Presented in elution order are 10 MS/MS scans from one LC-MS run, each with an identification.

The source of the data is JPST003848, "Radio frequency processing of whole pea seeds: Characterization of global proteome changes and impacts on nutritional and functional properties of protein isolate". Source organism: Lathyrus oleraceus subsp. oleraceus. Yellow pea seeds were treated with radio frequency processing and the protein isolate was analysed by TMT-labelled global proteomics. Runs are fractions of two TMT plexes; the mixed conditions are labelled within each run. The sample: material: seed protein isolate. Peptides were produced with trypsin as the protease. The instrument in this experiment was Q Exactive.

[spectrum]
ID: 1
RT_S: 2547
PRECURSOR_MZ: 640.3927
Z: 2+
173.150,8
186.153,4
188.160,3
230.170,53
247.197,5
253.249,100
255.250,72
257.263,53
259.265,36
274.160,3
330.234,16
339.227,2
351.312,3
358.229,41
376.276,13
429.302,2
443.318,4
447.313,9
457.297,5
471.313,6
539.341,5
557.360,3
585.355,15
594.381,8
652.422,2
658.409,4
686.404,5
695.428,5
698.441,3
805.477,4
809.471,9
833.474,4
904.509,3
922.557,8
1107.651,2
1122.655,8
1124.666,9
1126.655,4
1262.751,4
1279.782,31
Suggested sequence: (tmt)-QINTFAK(tmt)
Match probability: 99%
Could also be: none
What each peak is: intact tag at 230.170 | a1 at 330.234 | b1 at 358.229 | y1 at 376.276 | y2-H2O at 429.302 | a2 at 443.318 | y2 at 447.313 | b2 at 471.313 | a3 at 557.360 | b3 at 585.355 | y3 at 594.381 | a4 at 658.409 | b4 at 686.404 | y4 at 695.428 | a5 at 805.477 | y5 at 809.471 | b5 at 833.474 | b6 at 904.509 | y6 at 922.557 | precursor at 1279.782

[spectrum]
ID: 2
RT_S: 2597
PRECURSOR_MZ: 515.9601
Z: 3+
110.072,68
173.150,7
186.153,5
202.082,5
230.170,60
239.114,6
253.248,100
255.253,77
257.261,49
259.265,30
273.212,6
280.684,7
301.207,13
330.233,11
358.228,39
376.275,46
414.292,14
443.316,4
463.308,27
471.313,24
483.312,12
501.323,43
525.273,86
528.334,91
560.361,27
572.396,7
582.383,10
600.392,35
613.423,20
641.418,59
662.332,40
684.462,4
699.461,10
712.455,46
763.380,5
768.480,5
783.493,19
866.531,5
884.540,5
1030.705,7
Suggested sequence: [+229.1629]-QLGIAATHC[+45.9877]K[+229.1629]
Match probability: 90%
Could also be: none
What each peak is: H immonium at 110.072 | intact tag at 230.170 | TH internal at 239.114 | a1 at 330.233 | b1 at 358.228 | y1 at 376.275 | a2 at 443.316 | b2 at 471.313 | y2 at 525.273 | b3 at 528.334 | a4 at 613.423 | b4 at 641.418 | y3 at 662.332 | a5 at 684.462 | b5 at 712.455 | y4 at 763.380 | b6 at 783.493 | b7-H2O at 866.531 | b7 at 884.540
Probable second peptide in the scan: (tmt)-AISVVSNSPSK(tmt), charge 3, m/z 516.31; its peaks: b2 at 414.292 | y2 at 463.308 | b3 at 501.323 | y3 at 560.361 | b4 at 600.392 | b5 at 699.461

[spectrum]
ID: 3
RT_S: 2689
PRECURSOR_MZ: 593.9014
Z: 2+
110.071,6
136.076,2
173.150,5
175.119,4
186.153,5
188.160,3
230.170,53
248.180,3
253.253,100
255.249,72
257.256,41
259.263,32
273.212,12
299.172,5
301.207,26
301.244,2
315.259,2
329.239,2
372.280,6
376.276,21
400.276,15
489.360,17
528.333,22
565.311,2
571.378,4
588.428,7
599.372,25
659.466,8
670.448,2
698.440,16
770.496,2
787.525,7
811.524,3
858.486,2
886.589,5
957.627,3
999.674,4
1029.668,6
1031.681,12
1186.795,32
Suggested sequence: (tmt)-AVQAVLK(tmt)
Match probability: 99%
Could also be: none
What each peak is: intact tag at 230.170 | a1 at 273.212 | VQA internal at 299.172 | b1 at 301.207 | a2 at 372.280 | y1 at 376.276 | b2 at 400.276 | y2 at 489.360 | b3 at 528.333 | a4 at 571.378 | y3 at 588.428 | b4 at 599.372 | y4 at 659.466 | a5 at 670.448 | b5 at 698.440 | y5-NH3 at 770.496 | y5 at 787.525 | b6 at 811.524 | y6 at 886.589 | precursor at 1186.795

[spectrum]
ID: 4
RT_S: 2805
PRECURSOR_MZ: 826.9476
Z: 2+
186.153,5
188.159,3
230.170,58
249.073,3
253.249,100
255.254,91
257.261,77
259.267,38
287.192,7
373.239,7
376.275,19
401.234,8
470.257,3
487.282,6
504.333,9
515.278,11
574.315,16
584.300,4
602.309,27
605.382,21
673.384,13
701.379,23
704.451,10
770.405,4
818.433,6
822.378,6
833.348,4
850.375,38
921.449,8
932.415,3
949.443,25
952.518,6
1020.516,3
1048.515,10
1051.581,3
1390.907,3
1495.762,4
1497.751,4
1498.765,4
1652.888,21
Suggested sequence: [+229.1629]-GNNSVC[+45.9877]VVTQK[+229.1629]
Match probability: 90%
Could also be: none
What each peak is: intact tag at 230.170 | b1 at 287.192 | a2 at 373.239 | y1 at 376.275 | b2 at 401.234 | a3 at 487.282 | y2 at 504.333 | b3 at 515.278 | a4 at 574.315 | b4-H2O at 584.300 | b4 at 602.309 | y3 at 605.382 | a5 at 673.384 | b5 at 701.379 | y4 at 704.451 | precursor-NH3^2+ at 818.433 | a6 at 822.378 | b6-NH3 at 833.348 | b6 at 850.375 | a7 at 921.449 | b7-NH3 at 932.415 | b7 at 949.443 | y6 at 952.518 | a8 at 1020.516 | b8 at 1048.515 | y7 at 1051.581 | precursor at 1652.888

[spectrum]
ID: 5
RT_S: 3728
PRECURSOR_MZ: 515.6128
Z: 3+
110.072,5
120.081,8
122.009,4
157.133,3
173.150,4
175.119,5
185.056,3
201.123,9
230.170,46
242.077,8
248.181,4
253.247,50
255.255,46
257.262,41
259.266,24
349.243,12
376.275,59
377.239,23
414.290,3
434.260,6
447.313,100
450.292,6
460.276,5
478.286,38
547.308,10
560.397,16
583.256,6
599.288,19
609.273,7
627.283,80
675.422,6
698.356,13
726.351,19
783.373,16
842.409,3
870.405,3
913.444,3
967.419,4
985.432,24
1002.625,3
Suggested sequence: [+229.1629]-FTC[+45.9877]VGSDLAK[+229.1629]
Match probability: 90%
Could also be: none
What each peak is: F immonium at 120.081 | intact tag at 230.170 | a1 at 349.243 | y1 at 376.275 | b1 at 377.239 | y2 at 447.313 | a2 at 450.292 | b2-H2O at 460.276 | b2 at 478.286 | y3 at 560.397 | a3 at 599.288 | b3-H2O at 609.273 | b3 at 627.283 | y4 at 675.422 | a4 at 698.356 | b4 at 726.351 | b5 at 783.373 | a6 at 842.409 | b6 at 870.405 | b7-H2O at 967.419 | b7 at 985.432

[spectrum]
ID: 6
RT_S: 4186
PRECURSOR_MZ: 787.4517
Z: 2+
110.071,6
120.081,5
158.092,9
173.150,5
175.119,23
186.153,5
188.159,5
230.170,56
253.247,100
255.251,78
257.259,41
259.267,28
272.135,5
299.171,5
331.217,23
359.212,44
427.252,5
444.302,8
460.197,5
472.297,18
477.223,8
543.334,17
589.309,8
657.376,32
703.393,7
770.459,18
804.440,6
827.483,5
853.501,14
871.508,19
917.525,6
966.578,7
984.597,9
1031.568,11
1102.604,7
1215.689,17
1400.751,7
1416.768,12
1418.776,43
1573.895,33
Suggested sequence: (tmt)-ELANLTLIMGNR
Match probability: 99%
Could also be: none
What each peak is: y1-NH3 at 158.092 | y1 at 175.119 | intact tag at 230.170 | y2-NH3 at 272.135 | LAN internal at 299.171 | a1 at 331.217 | b1 at 359.212 | a2 at 444.302 | y4-NH3 at 460.197 | b2 at 472.297 | y4 at 477.223 | b3 at 543.334 | b4 at 657.376 | y6 at 703.393 | b5 at 770.459 | y7 at 804.440 | b6-H2O at 853.501 | b6 at 871.508 | y8 at 917.525 | b7-H2O at 966.578 | b7 at 984.597 | y9 at 1031.568 | y10 at 1102.604 | y11 at 1215.689 | precursor at 1573.895

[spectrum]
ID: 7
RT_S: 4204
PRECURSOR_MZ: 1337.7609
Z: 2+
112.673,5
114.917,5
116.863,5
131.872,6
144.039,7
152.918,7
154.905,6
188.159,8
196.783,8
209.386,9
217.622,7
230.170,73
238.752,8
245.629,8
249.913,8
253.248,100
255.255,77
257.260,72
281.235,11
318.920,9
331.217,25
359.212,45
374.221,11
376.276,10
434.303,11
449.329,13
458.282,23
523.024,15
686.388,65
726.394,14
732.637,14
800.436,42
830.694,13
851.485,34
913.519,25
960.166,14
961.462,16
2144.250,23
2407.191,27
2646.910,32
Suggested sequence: (tmt)-EVLDNLIYNYK(tmt)PTYGGK(tmt)
Match probability: 90%
Could also be: none
What each peak is: intact tag at 230.170 | a1 at 331.217 | b1 at 359.212 | y1 at 376.276 | b2 at 458.282 | b4 at 686.388 | b5 at 800.436 | y6 at 851.485 | b6 at 913.519

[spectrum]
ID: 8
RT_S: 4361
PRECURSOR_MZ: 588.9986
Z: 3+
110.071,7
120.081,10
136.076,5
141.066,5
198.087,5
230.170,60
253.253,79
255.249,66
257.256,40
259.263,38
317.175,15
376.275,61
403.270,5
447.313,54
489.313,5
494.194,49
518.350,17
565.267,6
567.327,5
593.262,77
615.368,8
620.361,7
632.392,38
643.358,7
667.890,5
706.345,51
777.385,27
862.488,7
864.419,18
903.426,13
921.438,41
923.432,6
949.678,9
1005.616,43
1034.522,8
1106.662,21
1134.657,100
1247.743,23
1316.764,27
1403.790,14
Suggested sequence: [+229.1629]-C[+45.9877]DVIASGIVNAAK[+229.1629]
Match probability: 90%
Could also be: none
What each peak is: intact tag at 230.170 | y1 at 376.275 | y2 at 447.313 | b2 at 494.194 | y3 at 518.350 | a3 at 565.267 | b3 at 593.262 | y4-NH3 at 615.368 | y4 at 632.392 | b4 at 706.345 | b5 at 777.385 | b6 at 864.419 | b7-H2O at 903.426 | b7 at 921.438 | b8 at 1034.522

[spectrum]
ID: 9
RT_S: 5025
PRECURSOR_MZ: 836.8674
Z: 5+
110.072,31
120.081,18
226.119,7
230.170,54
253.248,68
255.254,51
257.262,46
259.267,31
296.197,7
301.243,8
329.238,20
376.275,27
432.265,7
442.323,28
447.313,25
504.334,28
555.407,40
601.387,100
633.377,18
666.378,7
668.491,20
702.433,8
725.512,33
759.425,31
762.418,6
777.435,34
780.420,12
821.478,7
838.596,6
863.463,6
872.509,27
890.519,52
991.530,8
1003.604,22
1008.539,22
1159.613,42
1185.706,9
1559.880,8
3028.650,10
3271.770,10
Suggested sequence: [+229.1629]-VLLLGLSC[+45.9877]DDLESHK[+229.1629]EWIK[+229.1629]DIEAHTPGAK[+229.1629]
Match probability: 90%
Could also be: none
What each peak is: H immonium at 110.072 | PGA internal at 226.119 | intact tag at 230.170 | a1 at 301.243 | b1 at 329.238 | y1 at 376.275 | b2 at 442.323 | y2 at 447.313 | y3 at 504.334 | b3 at 555.407 | y4 at 601.387 | b4 at 668.491 | y5 at 702.433 | b5 at 725.512 | y6-H2O at 821.478 | b6 at 838.596 | b20 at 3028.650

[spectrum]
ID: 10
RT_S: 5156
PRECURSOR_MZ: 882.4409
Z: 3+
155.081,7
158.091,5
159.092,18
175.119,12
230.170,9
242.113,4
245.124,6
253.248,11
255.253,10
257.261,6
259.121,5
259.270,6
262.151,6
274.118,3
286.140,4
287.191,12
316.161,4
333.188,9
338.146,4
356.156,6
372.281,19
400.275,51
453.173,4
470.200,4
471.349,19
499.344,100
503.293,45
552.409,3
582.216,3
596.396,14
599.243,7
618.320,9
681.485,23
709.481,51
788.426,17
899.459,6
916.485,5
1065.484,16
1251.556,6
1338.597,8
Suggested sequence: [+229.1629]-GLVPLPGSNNESWC[+45.9877]QGLDGLASR
Match probability: 90%
Could also be: none
What each peak is: PG internal at 155.081 | y1-NH3 at 158.091 | W immonium at 159.092 | y1 at 175.119 | intact tag at 230.170 | PGS internal at 242.113 | y2-NH3 at 245.124 | y2 at 262.151 | SW internal at 274.118 | GLD internal at 286.140 | b1 at 287.191 | y3-NH3 at 316.161 | y3 at 333.188 | PGSN internal at 356.156 | a2 at 372.281 | b2 at 400.275 | PGSNN internal at 470.200 | a3 at 471.349 | b3 at 499.344 | y5 at 503.293 | b4 at 596.396 | PGSNNE internal at 599.243 | y6 at 618.320 | a5 at 681.485 | b5 at 709.481 | y8 at 788.426 | y9-NH3 at 899.459 | y9 at 916.485 | y10 at 1065.484 | y11 at 1251.556 | y12 at 1338.597